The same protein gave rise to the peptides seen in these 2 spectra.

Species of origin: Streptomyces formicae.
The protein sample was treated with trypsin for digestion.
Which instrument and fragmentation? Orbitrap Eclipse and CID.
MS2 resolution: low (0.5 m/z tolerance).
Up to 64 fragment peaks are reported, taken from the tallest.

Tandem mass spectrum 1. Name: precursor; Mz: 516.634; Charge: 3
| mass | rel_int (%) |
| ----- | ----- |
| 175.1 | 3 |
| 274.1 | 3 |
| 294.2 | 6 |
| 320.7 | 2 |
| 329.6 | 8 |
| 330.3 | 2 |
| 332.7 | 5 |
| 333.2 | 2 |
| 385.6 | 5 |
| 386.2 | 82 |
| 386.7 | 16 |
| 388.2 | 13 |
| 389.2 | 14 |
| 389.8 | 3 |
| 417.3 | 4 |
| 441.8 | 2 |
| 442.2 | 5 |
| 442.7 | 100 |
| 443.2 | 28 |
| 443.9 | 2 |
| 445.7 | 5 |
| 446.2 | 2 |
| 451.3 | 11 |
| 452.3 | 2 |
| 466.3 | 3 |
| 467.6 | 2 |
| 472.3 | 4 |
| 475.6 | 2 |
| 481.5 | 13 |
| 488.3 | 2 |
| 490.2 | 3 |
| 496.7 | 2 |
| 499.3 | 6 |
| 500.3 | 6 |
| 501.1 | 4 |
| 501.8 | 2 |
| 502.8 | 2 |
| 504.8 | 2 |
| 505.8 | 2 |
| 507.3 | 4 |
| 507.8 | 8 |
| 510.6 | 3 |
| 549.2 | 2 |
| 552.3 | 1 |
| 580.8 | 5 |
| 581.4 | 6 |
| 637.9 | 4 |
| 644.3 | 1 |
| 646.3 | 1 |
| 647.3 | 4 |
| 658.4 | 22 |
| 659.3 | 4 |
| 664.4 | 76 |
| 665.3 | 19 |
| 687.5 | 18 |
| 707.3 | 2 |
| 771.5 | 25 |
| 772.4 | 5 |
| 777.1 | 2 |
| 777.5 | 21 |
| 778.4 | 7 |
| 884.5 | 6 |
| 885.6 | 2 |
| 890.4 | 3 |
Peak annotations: y_1 +R 175.1, y_2 +V 274.1, y_3 +N 388.2, y_5 +FE 664.4, y_5++ 332.7, y_6 +L 777.5, y_6++ 389.2, y_7 +L 890.4, y_7++ 445.7, y_8++ +A 481.5, b_3 +[TMTpro]-AGG 490.2, b_5 +PA 658.4, b_6 +L 771.5, b_6++ 386.2, b_7 +L 884.5, b_7++ 442.7, b_9++ +FE 580.8, b_10++ +N 637.9, b_11++ +V 687.5, y_4-H2O 499.3, b_8-H2O++ 507.3, b_5 iso1 659.3, y_5 iso1 665.3, b_6 iso1 772.4, y_6 iso1 778.4, b_7 iso1 885.6
Match: [TMTpro]-AGGPALLFENVR
Estimated confidence: 0.99

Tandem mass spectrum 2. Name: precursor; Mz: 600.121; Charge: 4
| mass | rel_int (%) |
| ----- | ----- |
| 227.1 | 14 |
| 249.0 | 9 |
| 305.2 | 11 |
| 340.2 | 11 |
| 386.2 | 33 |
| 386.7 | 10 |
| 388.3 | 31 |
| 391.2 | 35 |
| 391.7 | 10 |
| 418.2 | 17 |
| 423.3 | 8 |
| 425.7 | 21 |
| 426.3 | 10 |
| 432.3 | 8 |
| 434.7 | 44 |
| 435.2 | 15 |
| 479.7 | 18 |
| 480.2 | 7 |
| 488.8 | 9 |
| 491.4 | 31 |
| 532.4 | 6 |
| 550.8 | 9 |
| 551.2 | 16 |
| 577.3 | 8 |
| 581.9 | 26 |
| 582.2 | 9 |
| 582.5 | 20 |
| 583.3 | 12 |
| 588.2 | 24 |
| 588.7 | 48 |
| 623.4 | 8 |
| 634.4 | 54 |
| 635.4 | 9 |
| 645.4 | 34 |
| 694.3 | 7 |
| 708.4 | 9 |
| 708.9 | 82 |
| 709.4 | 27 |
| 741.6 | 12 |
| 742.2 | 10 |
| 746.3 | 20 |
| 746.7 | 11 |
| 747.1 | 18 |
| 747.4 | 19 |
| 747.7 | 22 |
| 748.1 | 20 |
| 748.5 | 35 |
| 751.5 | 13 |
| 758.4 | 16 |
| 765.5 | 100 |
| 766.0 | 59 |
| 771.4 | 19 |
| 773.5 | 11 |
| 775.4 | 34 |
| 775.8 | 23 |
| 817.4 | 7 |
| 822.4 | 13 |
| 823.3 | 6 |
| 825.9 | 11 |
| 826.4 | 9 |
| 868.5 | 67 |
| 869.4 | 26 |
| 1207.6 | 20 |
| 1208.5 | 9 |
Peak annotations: y_5 577.3, y_6 +G 634.4, y_7 +H 771.4, y_7++ 386.2, y_8 +P 868.5, y_8++ 434.7, y_9++ +L 491.4, y_11 +PE 1207.6, b_1 +[TMTpro]-I 418.2, b_3 +GG 532.4, b_4 +L 645.4, b_5 +L 758.4, b_9++ 765.5, b_11+++ +PH 588.7, b_8++ or b_15+++ 708.9, y_6 iso1 635.4, y_8 iso1 869.4, y_11 iso1 1208.5
Match: [TMTpro]-IGGLLK[TMTpro]PELPHGFVGVR
Estimated confidence: 0.99

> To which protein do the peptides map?
UbiD family decarboxylase associated with menaquinone via futalosine (KY5_4600, A0A291QDH7).

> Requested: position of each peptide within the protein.
AGGPALLFENVR (42-53), IGGLLKPELPHGFVGVR (86-102).

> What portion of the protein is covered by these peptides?
Out of 485 residues, 29; that is 6%.